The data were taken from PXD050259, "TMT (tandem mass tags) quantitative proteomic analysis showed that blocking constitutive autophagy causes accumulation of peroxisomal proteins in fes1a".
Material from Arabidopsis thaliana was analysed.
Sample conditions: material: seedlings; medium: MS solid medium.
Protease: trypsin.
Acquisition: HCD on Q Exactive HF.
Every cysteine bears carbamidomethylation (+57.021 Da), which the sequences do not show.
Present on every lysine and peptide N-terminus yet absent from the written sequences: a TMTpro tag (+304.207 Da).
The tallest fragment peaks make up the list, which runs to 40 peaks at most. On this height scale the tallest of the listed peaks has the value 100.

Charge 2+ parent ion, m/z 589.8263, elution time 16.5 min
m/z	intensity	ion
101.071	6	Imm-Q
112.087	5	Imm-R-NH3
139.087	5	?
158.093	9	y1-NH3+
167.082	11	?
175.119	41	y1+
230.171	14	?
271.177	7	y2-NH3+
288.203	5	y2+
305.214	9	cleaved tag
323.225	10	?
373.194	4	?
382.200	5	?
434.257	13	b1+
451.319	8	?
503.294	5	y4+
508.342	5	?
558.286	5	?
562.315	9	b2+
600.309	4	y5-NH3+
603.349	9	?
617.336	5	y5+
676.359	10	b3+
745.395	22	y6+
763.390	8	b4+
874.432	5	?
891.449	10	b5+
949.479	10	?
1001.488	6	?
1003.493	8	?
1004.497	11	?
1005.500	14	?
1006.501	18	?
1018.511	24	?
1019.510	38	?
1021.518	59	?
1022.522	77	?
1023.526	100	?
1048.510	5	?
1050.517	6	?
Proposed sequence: EQNSQLR (firm, 99%)
Modified residues: only the fixed ones
Monoisotopic mass: 1177.6376 Da
Mass error: +0.4 ppm
Backbone bonds with an ion: 6 of 6
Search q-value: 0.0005
Neutral mass: 1177.638 Da
Order taken from the database: none